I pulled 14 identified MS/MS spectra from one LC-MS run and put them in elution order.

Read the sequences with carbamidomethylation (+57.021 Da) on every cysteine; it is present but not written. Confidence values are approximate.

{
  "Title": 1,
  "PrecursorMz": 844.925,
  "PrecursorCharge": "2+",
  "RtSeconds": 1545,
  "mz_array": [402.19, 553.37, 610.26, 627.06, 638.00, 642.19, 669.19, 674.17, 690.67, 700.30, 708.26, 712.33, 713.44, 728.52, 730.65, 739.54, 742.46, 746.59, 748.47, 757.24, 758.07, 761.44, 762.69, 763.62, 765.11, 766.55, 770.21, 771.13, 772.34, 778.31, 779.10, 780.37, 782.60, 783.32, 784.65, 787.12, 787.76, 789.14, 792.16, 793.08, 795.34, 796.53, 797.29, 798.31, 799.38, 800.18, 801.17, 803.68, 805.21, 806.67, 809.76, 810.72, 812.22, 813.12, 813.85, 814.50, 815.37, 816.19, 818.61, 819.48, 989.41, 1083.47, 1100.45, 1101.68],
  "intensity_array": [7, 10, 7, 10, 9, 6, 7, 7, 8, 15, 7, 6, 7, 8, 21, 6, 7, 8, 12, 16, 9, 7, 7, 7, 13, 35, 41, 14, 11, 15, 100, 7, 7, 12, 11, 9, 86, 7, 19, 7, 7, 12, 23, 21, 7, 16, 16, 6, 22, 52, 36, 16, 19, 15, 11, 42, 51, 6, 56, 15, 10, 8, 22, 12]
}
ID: DNANRERSTSRKPSA
Assignment confidence: high
Marked peaks:
mz,ion
402.19,y4
746.59,y7
989.41,y9
638.00,y11(2+)
730.65,y13(2+)
787.76,y14(2+)
700.30,b6
728.52,y7-18
553.37,b5-18

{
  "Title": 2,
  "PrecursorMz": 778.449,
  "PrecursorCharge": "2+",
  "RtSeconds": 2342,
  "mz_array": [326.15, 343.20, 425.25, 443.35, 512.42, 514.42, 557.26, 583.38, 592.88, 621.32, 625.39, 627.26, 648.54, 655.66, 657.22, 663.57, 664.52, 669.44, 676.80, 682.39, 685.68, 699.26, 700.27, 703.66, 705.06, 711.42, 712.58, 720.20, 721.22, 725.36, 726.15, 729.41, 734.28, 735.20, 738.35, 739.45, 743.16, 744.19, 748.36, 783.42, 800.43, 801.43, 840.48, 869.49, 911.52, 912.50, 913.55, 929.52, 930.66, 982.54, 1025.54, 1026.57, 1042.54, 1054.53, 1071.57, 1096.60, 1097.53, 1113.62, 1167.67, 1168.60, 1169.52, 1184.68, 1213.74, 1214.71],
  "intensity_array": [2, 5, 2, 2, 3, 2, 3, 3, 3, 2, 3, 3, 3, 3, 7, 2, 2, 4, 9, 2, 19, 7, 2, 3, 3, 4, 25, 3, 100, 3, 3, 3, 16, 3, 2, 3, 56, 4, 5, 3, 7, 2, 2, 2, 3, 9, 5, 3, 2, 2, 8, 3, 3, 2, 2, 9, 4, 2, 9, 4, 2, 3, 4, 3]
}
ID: DKKAAIETVTRPRA
Assignment confidence: high
Marked peaks:
mz,ion
343.20,y3
699.26,y6
800.43,y7
929.52,y8
1042.54,y9
1113.62,y10
1184.68,y11
721.22,y13(2+)
443.35,b4
627.26,b6
1213.74,b11
734.28,b13(2+)
583.38,y5-17
682.39,y6-17
783.42,y7-17
911.52,y8-18
912.50,y8-17
1025.54,y9-17
1096.60,y10-17
1167.67,y11-17
425.25,b4-18
738.35,b7-18
739.45,b7-17
840.48,b8-17
700.27,y6 isotope
801.43,y7 isotope
913.55,y8-17 isotope
930.66,y8 isotope
1026.57,y9-17 isotope
1097.53,y10-17 isotope
1168.60,y11-17 isotope
1214.71,b11 isotope

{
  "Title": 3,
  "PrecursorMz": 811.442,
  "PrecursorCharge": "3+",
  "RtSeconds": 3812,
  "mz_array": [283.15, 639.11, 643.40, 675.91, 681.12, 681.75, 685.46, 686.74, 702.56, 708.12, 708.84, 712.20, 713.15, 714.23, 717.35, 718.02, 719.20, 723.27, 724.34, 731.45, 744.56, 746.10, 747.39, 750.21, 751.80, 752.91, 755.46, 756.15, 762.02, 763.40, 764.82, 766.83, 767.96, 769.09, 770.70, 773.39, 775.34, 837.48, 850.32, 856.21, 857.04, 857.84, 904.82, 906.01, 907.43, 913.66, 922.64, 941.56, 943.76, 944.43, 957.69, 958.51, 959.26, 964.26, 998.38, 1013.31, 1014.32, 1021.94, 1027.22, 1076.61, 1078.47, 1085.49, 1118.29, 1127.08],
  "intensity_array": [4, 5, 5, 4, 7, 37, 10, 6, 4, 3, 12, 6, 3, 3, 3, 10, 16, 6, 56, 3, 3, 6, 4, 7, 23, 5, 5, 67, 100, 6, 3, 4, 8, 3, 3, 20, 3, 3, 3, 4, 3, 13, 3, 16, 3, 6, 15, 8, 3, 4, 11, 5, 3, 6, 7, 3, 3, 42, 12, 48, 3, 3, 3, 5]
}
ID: DMLRSQVARQTELGKEAKKIM
Assignment confidence: high
Marked peaks:
mz,ion
719.20,y6
773.39,y20(3+)
731.45,b6
708.84,b12(2+)
857.84,b15(2+)
957.69,b17(2+)
1021.94,b18(2+)
681.75,b18(3+)
724.34,b19(3+)
762.02,b20(3+)
1076.61,b19-18(2+)

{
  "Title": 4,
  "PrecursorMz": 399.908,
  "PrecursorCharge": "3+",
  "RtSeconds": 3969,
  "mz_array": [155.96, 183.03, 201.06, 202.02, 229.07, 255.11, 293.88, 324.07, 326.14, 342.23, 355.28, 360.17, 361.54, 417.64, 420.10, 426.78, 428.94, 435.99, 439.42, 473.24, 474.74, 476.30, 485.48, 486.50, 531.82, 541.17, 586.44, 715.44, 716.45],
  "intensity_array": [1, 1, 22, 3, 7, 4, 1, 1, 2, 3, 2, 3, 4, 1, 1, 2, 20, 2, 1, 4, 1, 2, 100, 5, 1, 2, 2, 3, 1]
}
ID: DIIFGRLKHV
Assignment confidence: high
Marked peaks:
mz,ion
255.11,y2
355.28,y6(2+)
428.94,y7(2+)
485.48,y8(2+)
229.07,b2
342.23,b3
201.06,a2

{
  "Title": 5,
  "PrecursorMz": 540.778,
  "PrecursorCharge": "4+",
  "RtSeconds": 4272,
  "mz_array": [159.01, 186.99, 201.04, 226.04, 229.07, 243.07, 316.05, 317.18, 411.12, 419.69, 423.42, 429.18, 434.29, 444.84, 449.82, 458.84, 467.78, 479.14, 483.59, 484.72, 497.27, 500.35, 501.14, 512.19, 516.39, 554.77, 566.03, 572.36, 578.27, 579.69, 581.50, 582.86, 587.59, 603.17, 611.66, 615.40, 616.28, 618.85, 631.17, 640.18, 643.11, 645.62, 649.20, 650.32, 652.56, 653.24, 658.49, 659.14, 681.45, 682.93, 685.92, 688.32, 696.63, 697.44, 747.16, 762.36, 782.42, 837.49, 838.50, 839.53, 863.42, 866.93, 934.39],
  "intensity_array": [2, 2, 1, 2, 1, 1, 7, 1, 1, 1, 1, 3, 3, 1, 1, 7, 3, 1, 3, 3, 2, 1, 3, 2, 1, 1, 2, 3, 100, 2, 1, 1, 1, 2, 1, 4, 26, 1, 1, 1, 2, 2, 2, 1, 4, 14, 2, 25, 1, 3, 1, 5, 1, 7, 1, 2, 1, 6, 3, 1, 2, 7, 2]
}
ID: DAEIPAINSWKKDSSNSGKL
Assignment confidence: fairly high
Marked peaks:
mz,ion
578.27,y16(3+)
659.14,y18(3+)
186.99,b2
316.05,b3
429.18,b4
501.14,y5-17

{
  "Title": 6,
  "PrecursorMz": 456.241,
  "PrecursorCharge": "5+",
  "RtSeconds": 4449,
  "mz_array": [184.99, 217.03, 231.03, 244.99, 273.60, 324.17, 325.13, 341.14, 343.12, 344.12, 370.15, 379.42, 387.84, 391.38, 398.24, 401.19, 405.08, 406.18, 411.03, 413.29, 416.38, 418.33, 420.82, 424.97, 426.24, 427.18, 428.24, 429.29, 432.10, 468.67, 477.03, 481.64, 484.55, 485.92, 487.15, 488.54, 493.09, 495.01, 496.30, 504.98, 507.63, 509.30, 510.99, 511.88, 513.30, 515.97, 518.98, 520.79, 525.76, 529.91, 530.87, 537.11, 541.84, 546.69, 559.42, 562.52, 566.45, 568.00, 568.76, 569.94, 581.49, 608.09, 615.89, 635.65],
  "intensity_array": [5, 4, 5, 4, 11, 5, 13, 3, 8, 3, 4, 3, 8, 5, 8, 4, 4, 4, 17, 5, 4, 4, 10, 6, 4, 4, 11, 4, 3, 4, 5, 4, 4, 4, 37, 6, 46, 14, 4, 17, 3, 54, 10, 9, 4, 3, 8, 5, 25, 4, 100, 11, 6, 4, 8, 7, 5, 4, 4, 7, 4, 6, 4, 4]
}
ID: DEKWQNFVNKTLVETRNR
Assignment confidence: high
Marked peaks:
mz,ion
273.60,y4(2+)
387.84,y6(2+)
495.01,y8(2+)
411.03,y10(3+)
493.09,y12(3+)
530.87,y13(3+)
244.99,b2
428.24,y3-17
429.29,y3-17 isotope

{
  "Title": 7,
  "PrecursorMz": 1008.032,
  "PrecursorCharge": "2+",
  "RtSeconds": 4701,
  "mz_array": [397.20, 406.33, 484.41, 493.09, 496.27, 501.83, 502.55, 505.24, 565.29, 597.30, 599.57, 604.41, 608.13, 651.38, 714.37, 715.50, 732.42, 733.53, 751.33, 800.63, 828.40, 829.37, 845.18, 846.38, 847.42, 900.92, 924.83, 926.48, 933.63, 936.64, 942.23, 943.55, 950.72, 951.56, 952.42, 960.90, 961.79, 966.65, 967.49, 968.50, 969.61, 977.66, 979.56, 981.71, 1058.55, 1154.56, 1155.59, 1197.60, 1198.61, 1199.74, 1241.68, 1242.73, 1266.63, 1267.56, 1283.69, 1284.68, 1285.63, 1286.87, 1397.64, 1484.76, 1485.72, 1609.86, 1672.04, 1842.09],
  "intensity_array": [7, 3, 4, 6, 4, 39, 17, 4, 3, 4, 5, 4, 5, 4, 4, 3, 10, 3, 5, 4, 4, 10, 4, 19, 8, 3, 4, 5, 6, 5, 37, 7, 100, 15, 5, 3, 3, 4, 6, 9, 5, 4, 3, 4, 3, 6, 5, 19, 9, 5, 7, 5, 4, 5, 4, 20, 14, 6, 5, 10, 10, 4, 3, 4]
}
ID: DVLSVSISPDNRQVVSGSR
Assignment confidence: high
Marked peaks:
mz,ion
406.33,y4
505.24,y5
604.41,y6
732.42,y7
501.83,y9(2+)
651.38,y12(2+)
950.72,y18(2+)
1609.86,b15
1197.60,y11-17
1284.68,y12-17
1397.64,y13-17
1484.76,y14-17
397.20,b4-18
496.27,b5-18
1266.63,b12-17
733.53,y7 isotope
1198.61,y11-17 isotope
1285.63,y12-17 isotope
1485.72,y14-17 isotope

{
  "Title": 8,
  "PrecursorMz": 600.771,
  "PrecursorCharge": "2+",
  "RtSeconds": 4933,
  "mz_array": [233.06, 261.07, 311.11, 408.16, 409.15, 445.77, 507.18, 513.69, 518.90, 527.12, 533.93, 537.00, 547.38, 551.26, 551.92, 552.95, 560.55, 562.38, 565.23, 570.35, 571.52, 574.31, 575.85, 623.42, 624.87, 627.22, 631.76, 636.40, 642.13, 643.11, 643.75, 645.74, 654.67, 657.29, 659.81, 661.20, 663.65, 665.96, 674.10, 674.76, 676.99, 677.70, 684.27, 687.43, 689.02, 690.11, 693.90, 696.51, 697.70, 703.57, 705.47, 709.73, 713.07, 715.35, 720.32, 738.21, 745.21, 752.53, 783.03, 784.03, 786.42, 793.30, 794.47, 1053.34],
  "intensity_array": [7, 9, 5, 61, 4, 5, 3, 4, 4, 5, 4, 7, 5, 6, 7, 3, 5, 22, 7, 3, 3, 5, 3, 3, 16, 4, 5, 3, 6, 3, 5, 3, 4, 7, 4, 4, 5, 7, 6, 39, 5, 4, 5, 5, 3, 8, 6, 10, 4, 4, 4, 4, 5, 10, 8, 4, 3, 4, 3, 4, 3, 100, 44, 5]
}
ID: DMFRGSVPYE
Assignment confidence: fairly high
Marked peaks:
mz,ion
311.11,y2
408.16,y3
507.18,y4
793.30,b7
1053.34,b9
409.15,y3 isotope
794.47,b7 isotope

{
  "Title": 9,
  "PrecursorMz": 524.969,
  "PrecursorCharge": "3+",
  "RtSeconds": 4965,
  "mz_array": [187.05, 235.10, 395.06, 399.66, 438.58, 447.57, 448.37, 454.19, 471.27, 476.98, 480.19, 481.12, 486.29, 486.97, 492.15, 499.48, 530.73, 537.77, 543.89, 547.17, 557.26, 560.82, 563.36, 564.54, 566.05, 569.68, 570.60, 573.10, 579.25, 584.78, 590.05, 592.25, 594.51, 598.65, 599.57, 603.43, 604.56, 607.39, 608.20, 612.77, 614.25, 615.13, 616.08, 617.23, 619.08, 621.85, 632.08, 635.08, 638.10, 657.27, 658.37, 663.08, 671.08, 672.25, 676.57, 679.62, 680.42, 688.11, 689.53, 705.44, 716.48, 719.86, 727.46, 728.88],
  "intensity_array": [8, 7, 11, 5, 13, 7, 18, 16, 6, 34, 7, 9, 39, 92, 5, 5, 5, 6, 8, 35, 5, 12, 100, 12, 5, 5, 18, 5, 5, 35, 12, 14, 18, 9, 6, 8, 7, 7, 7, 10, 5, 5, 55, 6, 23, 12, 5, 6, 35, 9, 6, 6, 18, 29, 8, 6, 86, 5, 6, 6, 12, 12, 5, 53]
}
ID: DVKSEVAKLRSEIV
Assignment confidence: high
Marked peaks:
mz,ion
603.43,y5
716.48,y6
616.08,y11(2+)
486.97,y13(3+)
672.25,b12(2+)
728.88,b13(2+)
476.98,b9-18(2+)

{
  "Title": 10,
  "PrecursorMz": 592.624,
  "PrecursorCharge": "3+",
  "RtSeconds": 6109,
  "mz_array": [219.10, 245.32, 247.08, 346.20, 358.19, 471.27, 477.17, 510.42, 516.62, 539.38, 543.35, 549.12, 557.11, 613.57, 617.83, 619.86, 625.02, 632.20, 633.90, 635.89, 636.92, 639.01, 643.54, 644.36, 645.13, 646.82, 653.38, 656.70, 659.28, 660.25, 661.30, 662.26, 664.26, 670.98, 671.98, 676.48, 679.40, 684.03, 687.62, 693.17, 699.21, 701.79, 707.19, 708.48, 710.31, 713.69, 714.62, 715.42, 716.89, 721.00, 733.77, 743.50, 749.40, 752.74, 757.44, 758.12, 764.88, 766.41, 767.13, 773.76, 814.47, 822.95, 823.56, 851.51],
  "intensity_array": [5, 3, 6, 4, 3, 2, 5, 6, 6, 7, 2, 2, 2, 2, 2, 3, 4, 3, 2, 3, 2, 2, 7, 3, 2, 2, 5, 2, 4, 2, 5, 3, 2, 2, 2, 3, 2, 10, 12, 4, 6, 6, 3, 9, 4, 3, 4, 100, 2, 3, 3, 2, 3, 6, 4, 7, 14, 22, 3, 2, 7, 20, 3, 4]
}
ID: DEILNNPECKNGFIL
Assignment confidence: high
Marked peaks:
mz,ion
851.51,y7
358.19,b3
471.27,b4
822.95,b14(2+)
684.03,b12-18(2+)
766.41,y13(2+) or b13(2+)

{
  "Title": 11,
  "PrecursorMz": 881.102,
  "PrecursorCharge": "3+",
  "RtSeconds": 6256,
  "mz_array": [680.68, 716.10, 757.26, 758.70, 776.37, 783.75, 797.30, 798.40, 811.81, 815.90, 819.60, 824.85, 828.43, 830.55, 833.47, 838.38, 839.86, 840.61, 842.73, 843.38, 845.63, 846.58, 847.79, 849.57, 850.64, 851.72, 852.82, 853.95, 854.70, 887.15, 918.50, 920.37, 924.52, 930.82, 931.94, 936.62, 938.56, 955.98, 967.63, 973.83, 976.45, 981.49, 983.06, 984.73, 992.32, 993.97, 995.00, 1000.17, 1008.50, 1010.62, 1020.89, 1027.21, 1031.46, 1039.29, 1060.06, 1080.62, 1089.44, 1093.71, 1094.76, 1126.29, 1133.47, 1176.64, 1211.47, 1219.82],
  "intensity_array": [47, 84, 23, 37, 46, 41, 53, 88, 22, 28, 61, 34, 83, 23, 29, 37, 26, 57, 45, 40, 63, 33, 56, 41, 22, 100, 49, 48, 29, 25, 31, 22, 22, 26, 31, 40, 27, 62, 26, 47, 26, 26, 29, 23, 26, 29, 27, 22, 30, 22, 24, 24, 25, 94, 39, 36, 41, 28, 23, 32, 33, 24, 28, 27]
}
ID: DLFWRMPFHEAYLKQLTSSSNA
Assignment confidence: fairly high
Marked peaks:
mz,ion
1133.47,y19(2+)
1093.71,b8
716.10,b11(2+)
797.30,b12(2+)
1089.44,b17(2+)
1219.82,b20(2+)
1094.76,b8 isotope

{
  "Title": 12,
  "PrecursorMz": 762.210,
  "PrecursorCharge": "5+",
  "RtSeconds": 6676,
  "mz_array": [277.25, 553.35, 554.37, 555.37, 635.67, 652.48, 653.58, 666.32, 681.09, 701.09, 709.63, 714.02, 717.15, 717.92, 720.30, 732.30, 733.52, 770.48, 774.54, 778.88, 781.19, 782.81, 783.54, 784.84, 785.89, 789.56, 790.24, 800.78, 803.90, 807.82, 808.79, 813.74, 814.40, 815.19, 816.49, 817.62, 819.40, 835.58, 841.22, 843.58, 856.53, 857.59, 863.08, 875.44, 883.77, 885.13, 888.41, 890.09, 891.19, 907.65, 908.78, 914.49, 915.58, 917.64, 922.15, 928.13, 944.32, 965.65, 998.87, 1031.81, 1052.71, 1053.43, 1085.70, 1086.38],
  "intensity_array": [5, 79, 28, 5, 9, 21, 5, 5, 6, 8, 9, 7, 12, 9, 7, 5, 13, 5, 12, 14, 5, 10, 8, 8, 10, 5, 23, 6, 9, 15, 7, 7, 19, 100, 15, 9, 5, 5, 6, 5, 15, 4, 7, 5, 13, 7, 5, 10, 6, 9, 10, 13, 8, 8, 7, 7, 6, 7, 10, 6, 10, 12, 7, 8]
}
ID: DEICHLLTRMMLTAKPNPNDSKTLLVYVPPLRA
Assignment confidence: fairly high
Marked peaks:
mz,ion
553.35,y5
277.25,y5(2+)
652.48,y6
815.19,y7
914.49,y8
701.09,b11(2+)
907.65,b15(2+)
890.09,b23(3+)
554.37,y5 isotope
653.58,y6 isotope
915.58,y8 isotope

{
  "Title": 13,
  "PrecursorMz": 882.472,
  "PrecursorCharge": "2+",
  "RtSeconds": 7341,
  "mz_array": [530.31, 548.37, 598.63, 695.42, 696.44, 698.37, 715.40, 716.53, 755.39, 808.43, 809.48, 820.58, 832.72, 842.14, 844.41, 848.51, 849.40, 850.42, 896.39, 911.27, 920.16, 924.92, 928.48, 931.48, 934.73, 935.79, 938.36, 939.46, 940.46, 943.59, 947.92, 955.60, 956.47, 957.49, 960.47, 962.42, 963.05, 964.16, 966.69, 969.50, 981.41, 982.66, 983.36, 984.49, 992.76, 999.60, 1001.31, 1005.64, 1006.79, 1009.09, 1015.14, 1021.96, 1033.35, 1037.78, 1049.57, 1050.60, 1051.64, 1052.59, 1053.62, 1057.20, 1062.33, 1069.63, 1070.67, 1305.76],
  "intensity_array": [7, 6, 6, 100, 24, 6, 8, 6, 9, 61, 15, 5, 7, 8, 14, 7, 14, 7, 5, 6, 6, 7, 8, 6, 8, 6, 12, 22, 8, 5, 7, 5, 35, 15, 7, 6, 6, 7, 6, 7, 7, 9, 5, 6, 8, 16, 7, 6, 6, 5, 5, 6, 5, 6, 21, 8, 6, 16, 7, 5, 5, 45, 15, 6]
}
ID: DVMIANAGIAIPHLSLE
Assignment confidence: fairly high
Marked peaks:
mz,ion
695.42,y6
808.43,y7
992.76,y9
1049.57,y10
1305.76,y13
530.31,b5
715.40,b7
956.47,b10
1069.63,b11
698.37,b7-17
755.39,b8-17
938.36,b10-18
939.46,b10-17
1052.59,b11-17
928.48,a10
696.44,y6 isotope
809.48,y7 isotope
940.46,b10-17 isotope
957.49,b10 isotope
1050.60,y10 isotope
1053.62,b11-17 isotope
1070.67,b11 isotope

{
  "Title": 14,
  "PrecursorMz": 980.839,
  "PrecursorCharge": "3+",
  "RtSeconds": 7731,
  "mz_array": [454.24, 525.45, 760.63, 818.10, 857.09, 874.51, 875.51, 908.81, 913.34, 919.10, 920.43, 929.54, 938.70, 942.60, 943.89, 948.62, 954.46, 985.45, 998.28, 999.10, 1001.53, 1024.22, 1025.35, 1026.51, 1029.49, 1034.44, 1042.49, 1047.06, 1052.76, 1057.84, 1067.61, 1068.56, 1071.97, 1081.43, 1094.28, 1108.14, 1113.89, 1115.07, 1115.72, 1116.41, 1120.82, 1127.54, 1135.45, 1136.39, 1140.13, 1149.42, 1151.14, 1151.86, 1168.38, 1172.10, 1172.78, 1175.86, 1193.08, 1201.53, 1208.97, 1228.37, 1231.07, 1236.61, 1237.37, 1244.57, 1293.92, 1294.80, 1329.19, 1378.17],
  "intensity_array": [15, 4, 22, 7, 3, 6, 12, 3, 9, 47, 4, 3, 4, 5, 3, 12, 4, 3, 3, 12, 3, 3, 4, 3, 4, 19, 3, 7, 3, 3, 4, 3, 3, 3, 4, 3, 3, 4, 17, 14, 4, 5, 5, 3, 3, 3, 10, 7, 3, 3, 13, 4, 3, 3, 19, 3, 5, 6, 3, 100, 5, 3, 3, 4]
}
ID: DAPANELYATFLDPARVAAWSRAPPQL
Assignment confidence: high
Marked peaks:
mz,ion
454.24,y4
525.45,y5
954.46,y8
760.63,y14(2+)
818.10,y15(2+)
1034.44,y19(2+)
1115.72,y20(2+)
1172.10,y21(2+)
1236.61,y22(2+)
1293.92,y23(2+)
1329.19,y24(2+)
919.10,y25(3+)
1208.97,b22(2+)
1244.57,b23(2+)
1029.49,b10-17

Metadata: Taxon: Schizosaccharomyces pombe OY26. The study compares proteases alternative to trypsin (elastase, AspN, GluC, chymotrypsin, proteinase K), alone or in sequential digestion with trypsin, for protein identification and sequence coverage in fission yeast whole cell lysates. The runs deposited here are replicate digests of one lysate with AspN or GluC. Conditions of this sample: strain: oy26; material: whole cell lysate; extract: in-gel digest with AspN. The protein sample was treated with Asp-N for digestion. Instrument used: LTQ Orbitrap Elite. Fragmentation used: CID. Low-resolution MS/MS; allow 0.5 m/z on fragment masses.